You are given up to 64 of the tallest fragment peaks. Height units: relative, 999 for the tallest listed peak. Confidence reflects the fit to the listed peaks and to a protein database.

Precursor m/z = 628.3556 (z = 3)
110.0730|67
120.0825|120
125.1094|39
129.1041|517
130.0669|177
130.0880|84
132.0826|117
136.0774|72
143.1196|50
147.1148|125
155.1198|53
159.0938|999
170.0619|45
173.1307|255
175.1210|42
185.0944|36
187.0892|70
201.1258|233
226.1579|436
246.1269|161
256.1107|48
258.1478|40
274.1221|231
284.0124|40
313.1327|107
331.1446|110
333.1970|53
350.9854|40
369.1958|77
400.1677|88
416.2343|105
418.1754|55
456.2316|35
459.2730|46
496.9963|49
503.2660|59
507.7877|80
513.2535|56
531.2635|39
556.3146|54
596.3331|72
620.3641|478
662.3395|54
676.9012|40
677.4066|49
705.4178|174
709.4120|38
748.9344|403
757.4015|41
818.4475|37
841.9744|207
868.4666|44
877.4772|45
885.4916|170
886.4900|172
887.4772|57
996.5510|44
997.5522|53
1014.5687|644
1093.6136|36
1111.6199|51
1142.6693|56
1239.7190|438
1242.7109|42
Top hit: LSWSGIPKPVRPMTWK (0.99)
Mods: none
Molecular formula: C89H139N23O20S
Calculated mass: 1882.0287 Da
Precursor error: +8.6 ppm
Intensity explained: 79%
Species: Homo sapiens
Peak labels: y1-H2O at 129.10, y1-NH3 at 130.09, y1 at 147.11, W immonium at 159.09, a2 at 173.13, b2 at 201.13, int PK at 226.16, int SW-CO at 246.13, int SW-H2O at 256.11, int SGI at 258.15, int SW at 274.12, int WSG-H2O at 313.13, int WSG at 331.14, y2 at 333.20, b3-H2O at 369.20, y3-H2O at 416.23, int SWSG at 418.18, b4-H2O at 456.23, a5 at 503.27, y8^2 at 507.79, b5-H2O at 513.25, b5 at 531.26, y10^2 at 620.36, y5 at 662.34, y11^2 at 676.90, y11^2 13C at 677.41, y12^2 at 705.42, y13^2 at 748.93, y6 at 818.45, y14^2 at 841.97, y15^2 at 885.49, y8-H2O at 996.55, y8-H2O 13C at 997.55, y8 at 1014.57, y9 at 1142.67, y10 at 1239.72

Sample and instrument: Sample origin: Homo sapiens. The digest was prepared with trypsin. Fragmentation mode: HCD.